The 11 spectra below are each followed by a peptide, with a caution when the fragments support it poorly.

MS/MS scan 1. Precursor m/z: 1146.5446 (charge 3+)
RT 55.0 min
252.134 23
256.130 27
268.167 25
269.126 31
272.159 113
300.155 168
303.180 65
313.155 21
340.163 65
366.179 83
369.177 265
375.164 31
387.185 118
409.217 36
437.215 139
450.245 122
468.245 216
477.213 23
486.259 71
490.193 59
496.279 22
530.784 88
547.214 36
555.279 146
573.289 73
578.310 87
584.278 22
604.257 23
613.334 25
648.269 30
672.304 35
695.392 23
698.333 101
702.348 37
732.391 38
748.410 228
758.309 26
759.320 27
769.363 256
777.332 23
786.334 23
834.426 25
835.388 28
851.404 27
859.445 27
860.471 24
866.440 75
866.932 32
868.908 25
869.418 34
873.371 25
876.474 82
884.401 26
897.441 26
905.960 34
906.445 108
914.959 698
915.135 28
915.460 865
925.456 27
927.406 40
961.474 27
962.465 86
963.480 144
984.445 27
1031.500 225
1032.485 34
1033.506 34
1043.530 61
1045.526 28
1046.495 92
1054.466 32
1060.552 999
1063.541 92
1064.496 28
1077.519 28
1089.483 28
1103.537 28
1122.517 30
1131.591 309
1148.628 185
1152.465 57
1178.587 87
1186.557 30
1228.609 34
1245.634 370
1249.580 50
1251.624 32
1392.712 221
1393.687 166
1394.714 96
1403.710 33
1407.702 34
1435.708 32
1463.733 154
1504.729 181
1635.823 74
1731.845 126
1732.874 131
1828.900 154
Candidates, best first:
  [Carbamidomethyl]-LESVSFNQTGPYNDPPGNAFNAPSQGLQFQR: 0.70
Peaks accounted for: 252.13 PPG internal; 256.13 TGP internal; 269.13 PGN internal; 272.16 a2+; 300.16 b2+; 303.18 y2+; 340.16 PGNA internal; 366.18 PPGN internal; 369.18 b3-H2O+; 375.16 PYN internal; 387.19 b3+; 437.22 PPGNA internal; 450.25 y3+; 468.25 b4-H2O+; 477.21 SFNQ internal; 486.26 b4+; 490.19 PYND internal; 530.78 y9++; 555.28 b5-H2O+; 573.29 b5+; 578.31 y4+; 702.35 b6-H2O+; 748.41 y6+; 859.45 y7-NH3+; 866.44 y16++; 876.47 y7+; 905.96 y17-H2O++; 906.45 y17-NH3++; 914.96 y17++; 915.46 y17++ iso1; 962.47 b8+; 963.48 y18-H2O++; 1043.53 y9-NH3+; 1046.50 b9-NH3+; 1060.55 y9+; 1131.59 y10+; 1228.61 y11-NH3+; 1245.63 y11+; 1392.71 y12+; 1463.73 y13+; 1731.85 y16+; 1828.90 y17+

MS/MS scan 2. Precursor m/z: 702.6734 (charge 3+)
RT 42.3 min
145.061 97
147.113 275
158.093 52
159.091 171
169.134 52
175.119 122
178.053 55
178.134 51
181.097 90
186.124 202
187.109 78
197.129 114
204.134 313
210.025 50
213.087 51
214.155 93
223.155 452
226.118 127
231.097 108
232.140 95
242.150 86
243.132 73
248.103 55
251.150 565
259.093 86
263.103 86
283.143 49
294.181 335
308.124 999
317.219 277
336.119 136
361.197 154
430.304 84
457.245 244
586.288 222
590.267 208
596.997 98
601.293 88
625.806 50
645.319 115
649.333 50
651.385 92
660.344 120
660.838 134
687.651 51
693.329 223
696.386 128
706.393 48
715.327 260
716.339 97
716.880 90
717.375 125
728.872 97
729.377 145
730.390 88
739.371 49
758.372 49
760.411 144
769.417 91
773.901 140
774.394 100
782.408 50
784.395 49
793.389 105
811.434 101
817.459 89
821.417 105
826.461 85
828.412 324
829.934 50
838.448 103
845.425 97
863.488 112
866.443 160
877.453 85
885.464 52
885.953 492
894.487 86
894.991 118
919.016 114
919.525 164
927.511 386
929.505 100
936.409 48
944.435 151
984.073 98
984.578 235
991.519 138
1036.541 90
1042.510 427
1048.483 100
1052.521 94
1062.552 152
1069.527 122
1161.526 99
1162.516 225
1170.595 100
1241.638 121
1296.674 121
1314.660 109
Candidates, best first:
  [Carbamidomethyl]-DYGKESQAKDVIEEYFK: 0.50
  D[Carbamidomethyl]YGKESQAKDVIEEYFK: 0.15
Localization is not certain.
Peaks accounted for, assuming the first: 145.06 a1+; 147.11 y1+; 294.18 y2+; 308.12 a2+; 336.12 b2+; 457.25 y3+; 586.29 y4+; 590.27 b10++; 645.32 y16+++; 715.33 y5+; 728.87 y12++; 729.38 y12++ iso1; 784.40 y13-H2O++; 793.39 y13++; 828.41 y6+; 885.95 y15++; 936.41 b8+; 1042.51 y8+; 1161.53 b10-H2O+; 1162.52 b10-NH3+; 1170.60 y9+; 1241.64 y10+

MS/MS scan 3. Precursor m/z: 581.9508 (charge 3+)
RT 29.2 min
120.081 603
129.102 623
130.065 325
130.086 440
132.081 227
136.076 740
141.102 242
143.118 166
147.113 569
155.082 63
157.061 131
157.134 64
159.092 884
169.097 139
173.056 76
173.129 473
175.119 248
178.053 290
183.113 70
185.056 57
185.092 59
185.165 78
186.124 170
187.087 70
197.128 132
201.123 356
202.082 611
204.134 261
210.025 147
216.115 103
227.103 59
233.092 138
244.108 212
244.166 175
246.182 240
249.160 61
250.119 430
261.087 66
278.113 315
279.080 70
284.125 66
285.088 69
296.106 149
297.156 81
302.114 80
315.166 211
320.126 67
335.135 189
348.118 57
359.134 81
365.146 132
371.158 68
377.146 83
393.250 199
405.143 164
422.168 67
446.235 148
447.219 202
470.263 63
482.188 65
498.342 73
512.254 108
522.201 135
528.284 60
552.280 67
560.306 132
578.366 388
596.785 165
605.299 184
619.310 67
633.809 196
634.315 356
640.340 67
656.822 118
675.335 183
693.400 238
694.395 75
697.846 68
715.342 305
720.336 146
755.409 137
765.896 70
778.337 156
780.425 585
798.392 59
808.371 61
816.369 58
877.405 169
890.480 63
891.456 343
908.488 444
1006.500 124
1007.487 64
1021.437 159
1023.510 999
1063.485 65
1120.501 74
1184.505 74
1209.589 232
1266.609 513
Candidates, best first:
  ISNYGWDQSDK[Carbamidomethyl]FVK: 0.90
Chemical formula: C79H114N20O25
Intensity explained: 63%
Organism: Homo sapiens
Peaks accounted for: 120.08 imm F; 129.10 y1-H2O+; 130.09 y1-NH3+; 136.08 imm Y; 147.11 y1+; 159.09 imm W; 173.13 a2+; 183.11 b2-H2O+; 197.13 y3++; 201.12 b2+; 202.08 SN internal; 216.12 GW-CO internal; 244.11 GW internal; 246.18 y2+; 250.12 NY-CO internal; 278.11 NY internal; 297.16 b3-H2O+; 302.11 WD internal; 315.17 b3+; 335.14 NYG internal; 359.13 GWD internal; 365.15 SNY internal; 393.25 y3+; 422.17 SNYG internal; 446.24 y7-NH3++; 512.25 y8++; 522.20 YGWD internal; 578.37 y4+; 596.79 y9-NH3++; 605.30 y9++; 633.81 y10++; 715.34 y11++; 780.43 y6+; 890.48 y7-H2O+; 891.46 y7-NH3+; 908.49 y7+; 1023.51 y8+; 1209.59 y9+; 1266.61 y10+

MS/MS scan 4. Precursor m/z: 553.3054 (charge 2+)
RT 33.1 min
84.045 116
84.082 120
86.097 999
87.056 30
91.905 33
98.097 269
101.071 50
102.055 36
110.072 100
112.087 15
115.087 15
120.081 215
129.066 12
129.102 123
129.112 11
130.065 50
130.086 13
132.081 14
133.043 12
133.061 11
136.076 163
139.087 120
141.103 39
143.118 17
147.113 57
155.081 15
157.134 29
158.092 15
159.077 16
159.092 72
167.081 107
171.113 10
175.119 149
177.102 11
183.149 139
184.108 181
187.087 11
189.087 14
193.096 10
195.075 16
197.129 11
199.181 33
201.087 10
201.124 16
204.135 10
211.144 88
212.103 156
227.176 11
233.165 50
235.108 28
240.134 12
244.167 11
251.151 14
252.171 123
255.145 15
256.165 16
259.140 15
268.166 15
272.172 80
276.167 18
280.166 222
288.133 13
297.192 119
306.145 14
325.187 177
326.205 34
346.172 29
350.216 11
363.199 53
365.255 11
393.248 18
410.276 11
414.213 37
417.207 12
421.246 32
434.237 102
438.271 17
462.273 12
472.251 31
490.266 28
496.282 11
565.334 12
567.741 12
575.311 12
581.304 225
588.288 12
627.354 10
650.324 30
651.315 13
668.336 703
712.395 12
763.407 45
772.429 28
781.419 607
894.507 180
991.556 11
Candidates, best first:
  [Carbamidomethyl]-GPILSFASTR: 0.85
Chemical formula: C49H80N14O15
Intensity explained: 64%
Organism: Homo sapiens
Peaks accounted for: 86.10 imm L/I; 87.06 a1+; 112.09 imm R-NH3; 120.08 imm F; 129.11 imm R; 158.09 y1-NH3+; 159.08 AS internal; 175.12 y1+; 183.15 PI-CO internal; 184.11 a2+; 189.09 ST internal; 199.18 IL-CO internal; 201.12 LS internal; 211.14 PI internal; 212.10 b2+; 227.18 IL internal; 235.11 SF internal; 259.14 y2-NH3+; 276.17 y2+; 288.13 SFA-H2O internal; 297.19 a3+; 306.15 SFA internal; 325.19 b3+; 346.17 y3-NH3+; 363.20 y3+; 410.28 a4+; 417.21 y4-NH3+; 434.24 y4+; 438.27 b4+; 496.28 y9++; 581.30 y5+; 650.32 y6-H2O+; 651.32 y6-NH3+; 668.34 y6+; 763.41 y7-H2O+; 781.42 y7+; 894.51 y8+; 991.56 y9+

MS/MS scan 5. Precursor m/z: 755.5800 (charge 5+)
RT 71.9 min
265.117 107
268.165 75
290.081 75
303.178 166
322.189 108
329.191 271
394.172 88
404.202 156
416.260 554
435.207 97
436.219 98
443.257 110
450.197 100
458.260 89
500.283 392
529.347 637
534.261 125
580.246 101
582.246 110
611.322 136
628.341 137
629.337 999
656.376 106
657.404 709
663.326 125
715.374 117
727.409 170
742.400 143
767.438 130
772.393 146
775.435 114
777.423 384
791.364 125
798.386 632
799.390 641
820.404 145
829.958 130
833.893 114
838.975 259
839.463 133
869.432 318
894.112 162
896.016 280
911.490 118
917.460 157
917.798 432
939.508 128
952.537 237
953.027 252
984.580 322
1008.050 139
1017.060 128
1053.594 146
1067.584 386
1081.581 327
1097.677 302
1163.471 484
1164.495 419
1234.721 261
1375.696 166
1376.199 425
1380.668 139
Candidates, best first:
  EKLSTC[Carbamidomethyl]EAEDIATYEQN[Deamidated]LQQWHLDLVQLIQR with an M+1 precursor: 0.30
  EKLSTC[Carbamidomethyl]EAEDIATYEQNLQQ[Deamidated]WHLDLVQLIQR with an M+1 precursor: 0.20
  EKLSTC[Carbamidomethyl]EAEDIATYEQNLQQWHLDLVQLIQR with an M+2 precursor: 0.15
  EKLSTC[Carbamidomethyl]EAEDIATYEQNLQ[Deamidated]QWHLDLVQLIQR with an M+1 precursor: 0.15
Deamidation and a 13C precursor both add about 1 Da.
Peaks accounted for, assuming the first: 303.18 y2+; 416.26 y3+; 458.26 b4+; 529.35 y4+; 582.25 b10++; 657.40 y5+; 829.96 y13-H2O++; 838.98 y13++; 953.03 y15++; 984.58 y8+; 1008.05 y16-H2O++; 1017.06 y16++; 1081.58 y17++; 1097.68 y9+; 1163.47 b10+; 1234.72 y10+

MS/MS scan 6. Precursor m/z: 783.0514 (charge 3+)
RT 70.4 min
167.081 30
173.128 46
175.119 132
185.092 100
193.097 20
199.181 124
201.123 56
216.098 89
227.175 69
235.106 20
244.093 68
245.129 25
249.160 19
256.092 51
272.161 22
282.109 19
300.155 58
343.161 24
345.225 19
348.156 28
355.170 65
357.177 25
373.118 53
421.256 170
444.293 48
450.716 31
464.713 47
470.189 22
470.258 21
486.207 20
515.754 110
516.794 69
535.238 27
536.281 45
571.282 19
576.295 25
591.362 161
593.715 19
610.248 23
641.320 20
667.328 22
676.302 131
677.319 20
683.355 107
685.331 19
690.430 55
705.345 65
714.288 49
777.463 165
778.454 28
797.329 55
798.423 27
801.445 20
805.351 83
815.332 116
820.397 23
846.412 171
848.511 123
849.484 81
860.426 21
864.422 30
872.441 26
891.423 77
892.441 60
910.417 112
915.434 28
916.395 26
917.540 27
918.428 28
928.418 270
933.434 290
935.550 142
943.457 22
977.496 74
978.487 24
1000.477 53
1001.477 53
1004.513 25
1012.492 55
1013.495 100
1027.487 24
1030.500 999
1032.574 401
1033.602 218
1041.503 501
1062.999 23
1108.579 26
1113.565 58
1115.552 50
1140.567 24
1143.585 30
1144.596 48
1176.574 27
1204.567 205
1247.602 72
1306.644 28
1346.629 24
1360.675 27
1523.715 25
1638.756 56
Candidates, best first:
  [Carbamidomethyl]-DAVM[Oxidation]SHTLIYIPSYFDFVR: 0.55
  D[Carbamidomethyl]AVM[Oxidation]SHTLIYIPSYFDFVR: 0.15
Localization is not certain.
Peaks accounted for, assuming the first: 167.08 PS-H2O internal; 175.12 y1+; 185.09 PS internal; 199.18 LI-CO internal; 216.10 a2+; 227.18 LI internal; 244.09 b2+; 343.16 b3+; 348.16 PSY internal; 421.26 y3+; 464.71 b8++; 515.75 y8++; 536.28 y4+; 610.25 PSYFD internal; 683.36 y5+; 714.29 b6+; 797.33 b7-H2O+; 815.33 b7+; 846.41 y6+; 864.42 b8-CH4SO+; 910.42 b8-H2O+; 915.43 y7-H2O+; 928.42 b8+; 1012.49 y8-H2O+; 1030.50 y8+; 1041.50 b9+; 1140.57 b10-CH4SO+; 1143.59 y9+; 1176.57 a10+; 1204.57 b10+; 1306.64 y10+

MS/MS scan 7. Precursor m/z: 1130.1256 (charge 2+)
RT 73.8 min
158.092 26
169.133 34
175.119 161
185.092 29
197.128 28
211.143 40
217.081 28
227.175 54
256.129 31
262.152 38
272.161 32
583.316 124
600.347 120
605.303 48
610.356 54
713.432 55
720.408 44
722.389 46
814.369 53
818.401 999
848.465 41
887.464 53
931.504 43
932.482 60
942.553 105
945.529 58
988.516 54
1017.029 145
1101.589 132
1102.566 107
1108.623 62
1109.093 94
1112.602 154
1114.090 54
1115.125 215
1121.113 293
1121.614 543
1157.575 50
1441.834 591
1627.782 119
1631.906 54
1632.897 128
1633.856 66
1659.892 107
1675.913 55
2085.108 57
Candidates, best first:
  LLGPSAAADILQLSSSLPLQSR and a sodium ion in place of a proton (+21.982 Da), position not fixed by the fragments: 0.40
Peaks accounted for: 158.09 y1-NH3+; 175.12 y1+; 185.09 PS internal; 211.14 LP internal; 227.18 b2+; 256.13 PSA internal; 262.15 y2+; 583.32 y5-NH3+; 600.35 y5+; 610.36 b7+; 713.43 y6+; 818.40 b9+; 988.52 y19++; 1017.03 y20++; 1121.11 precursor-H2O++; 1121.61 precursor-NH3++; 1441.83 y13+; 1631.91 a17+; 1659.89 b17+; 2085.11 b21+

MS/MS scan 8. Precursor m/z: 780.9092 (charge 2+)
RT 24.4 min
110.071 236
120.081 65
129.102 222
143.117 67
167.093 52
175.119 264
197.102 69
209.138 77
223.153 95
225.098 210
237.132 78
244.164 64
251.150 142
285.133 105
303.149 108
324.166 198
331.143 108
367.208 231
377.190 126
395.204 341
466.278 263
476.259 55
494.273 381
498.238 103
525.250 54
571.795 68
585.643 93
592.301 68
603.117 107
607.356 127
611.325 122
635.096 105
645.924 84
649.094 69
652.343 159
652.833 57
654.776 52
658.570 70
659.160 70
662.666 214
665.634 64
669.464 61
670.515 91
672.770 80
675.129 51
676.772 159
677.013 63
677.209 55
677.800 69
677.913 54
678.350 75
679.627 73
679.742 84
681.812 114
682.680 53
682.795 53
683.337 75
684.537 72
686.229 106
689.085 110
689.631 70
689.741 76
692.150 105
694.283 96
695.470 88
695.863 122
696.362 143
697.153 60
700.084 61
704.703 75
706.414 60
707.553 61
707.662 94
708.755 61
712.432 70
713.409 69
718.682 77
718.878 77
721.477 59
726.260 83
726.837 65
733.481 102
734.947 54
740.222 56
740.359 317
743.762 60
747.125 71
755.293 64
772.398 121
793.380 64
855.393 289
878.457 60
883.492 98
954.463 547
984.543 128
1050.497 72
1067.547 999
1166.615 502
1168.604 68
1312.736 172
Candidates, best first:
  GISHVIVDEIH[Carbamidomethyl]ER: 0.55
  GISHVIVDEIHE[Carbamidomethyl]R: 0.20
Localization is not certain.
Peaks accounted for, assuming the first: 110.07 imm H; 143.12 a2+; 175.12 y1+; 197.10 SH-CO internal; 209.14 HV-CO internal; 225.10 SH internal; 237.13 HV internal; 324.17 SHV internal; 367.21 a4+; 377.19 b4-H2O+; 395.20 b4+; 466.28 a5+; 476.26 b5-H2O+; 494.27 b5+; 498.24 y3+; 607.36 b6+; 611.33 y4+; 652.34 y10++; 695.86 y11++; 696.36 y11++ iso1; 740.36 y5+; 772.40 precursor-NH3++; 855.39 y6+; 954.46 y7+; 1067.55 y8+; 1166.62 y9+

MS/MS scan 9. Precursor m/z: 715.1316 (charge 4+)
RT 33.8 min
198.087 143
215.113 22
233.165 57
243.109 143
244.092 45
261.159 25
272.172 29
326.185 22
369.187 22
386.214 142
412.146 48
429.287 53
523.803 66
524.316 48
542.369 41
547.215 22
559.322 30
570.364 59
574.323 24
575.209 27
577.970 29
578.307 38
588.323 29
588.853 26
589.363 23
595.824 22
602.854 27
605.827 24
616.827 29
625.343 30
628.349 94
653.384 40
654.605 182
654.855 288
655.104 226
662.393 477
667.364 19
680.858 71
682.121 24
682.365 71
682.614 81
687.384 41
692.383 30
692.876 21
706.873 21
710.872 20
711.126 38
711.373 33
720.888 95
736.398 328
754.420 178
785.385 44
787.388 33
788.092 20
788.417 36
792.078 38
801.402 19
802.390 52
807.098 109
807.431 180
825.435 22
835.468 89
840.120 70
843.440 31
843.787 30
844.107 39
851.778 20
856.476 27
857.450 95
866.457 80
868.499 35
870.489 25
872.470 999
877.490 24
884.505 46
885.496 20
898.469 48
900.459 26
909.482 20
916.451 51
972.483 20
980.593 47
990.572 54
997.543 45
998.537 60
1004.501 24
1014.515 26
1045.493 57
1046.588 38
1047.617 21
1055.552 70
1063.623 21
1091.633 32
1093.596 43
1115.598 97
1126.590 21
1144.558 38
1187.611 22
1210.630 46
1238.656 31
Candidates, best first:
  LLMVSRM[Oxidation]AKPEEVLVVENDQGEVVR with an M+1 precursor: 0.50
  LLM[Oxidation]VSRMAKPEEVLVVENDQGEVVR with an M+1 precursor: 0.35
Localization is not certain.
Organism: Homo sapiens
Peaks accounted for, assuming the first: 523.80 b9++; 559.32 y5+; 687.38 y6+; 785.39 y7-NH3+; 802.39 y7+; 807.43 b14++; 857.45 y15++; 916.45 y8+; 1045.49 y9+; 1046.59 b9+; 1126.59 b10-NH3+; 1144.56 y10+

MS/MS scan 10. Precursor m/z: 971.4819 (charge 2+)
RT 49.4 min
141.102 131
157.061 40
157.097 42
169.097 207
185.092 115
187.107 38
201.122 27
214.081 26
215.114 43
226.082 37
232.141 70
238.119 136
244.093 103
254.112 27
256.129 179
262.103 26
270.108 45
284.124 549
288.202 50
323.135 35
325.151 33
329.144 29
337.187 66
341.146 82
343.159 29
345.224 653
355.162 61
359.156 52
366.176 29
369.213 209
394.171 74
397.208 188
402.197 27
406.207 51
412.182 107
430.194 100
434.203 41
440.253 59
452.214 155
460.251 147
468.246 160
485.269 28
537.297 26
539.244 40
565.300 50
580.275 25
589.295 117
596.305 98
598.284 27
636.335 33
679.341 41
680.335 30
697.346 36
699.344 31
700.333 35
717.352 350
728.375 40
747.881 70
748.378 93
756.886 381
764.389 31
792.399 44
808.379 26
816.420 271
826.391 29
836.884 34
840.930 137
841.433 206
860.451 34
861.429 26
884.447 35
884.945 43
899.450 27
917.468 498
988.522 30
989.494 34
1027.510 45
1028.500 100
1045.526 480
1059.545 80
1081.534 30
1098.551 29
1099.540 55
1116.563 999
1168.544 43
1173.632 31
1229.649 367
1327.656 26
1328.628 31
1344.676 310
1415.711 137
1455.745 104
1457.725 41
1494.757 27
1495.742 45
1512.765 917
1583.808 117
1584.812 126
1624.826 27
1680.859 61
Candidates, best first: none found

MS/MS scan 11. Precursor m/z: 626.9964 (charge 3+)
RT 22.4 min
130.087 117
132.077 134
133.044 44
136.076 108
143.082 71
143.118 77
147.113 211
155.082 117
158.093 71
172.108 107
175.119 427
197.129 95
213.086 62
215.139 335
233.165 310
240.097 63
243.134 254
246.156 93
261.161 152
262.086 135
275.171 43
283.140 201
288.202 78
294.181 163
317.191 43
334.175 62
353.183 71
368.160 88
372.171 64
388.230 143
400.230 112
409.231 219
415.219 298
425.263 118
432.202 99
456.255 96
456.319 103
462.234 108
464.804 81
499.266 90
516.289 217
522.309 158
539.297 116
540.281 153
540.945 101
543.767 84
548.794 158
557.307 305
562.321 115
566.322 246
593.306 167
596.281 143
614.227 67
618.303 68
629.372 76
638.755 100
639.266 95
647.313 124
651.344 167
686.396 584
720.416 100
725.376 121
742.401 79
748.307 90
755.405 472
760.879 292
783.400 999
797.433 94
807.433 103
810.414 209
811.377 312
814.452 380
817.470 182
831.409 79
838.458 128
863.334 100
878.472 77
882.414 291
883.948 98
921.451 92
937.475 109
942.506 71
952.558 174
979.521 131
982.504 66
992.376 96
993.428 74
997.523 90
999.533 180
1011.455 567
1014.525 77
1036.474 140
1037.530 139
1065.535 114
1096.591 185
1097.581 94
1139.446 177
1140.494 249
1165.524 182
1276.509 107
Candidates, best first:
  [Carbamidomethyl]-RLETPEPGQQGLQAAAR: 0.70
Peaks accounted for: 158.09 y1-NH3+; 175.12 y1+; 246.16 y2+; 283.14 PGQ internal; 317.19 y3+; 388.23 y4+; 456.26 b3+; 499.27 y5-NH3+; 516.29 y5+; 539.30 b4-H2O+; 540.28 b4-NH3+; 548.79 y11++; 557.31 b4+; 629.37 y6+; 686.40 y7+; 755.41 a6+; 783.40 b6+; 797.43 y8-NH3+; 814.45 y8+; 937.48 b8+; 942.51 y9+; 982.50 y10-NH3+; 999.53 y10+; 1065.54 b9+; 1096.59 y11+

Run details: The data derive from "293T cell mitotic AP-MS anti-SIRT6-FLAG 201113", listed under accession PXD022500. The material is from Homo sapiens. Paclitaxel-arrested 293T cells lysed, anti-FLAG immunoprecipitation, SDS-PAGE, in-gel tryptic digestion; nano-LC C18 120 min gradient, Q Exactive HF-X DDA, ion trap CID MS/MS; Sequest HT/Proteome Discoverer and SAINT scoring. The sample: strain: HEK293T; material: cells; treatment: paclitaxel (mitotic arrest); time: mitosis; medium: DMEM with 10% fetal bovine serum; extract: anti-FLAG immunoprecipitation, in-gel digest. Protease for the digest: trypsin. The fragmentation method was HCD.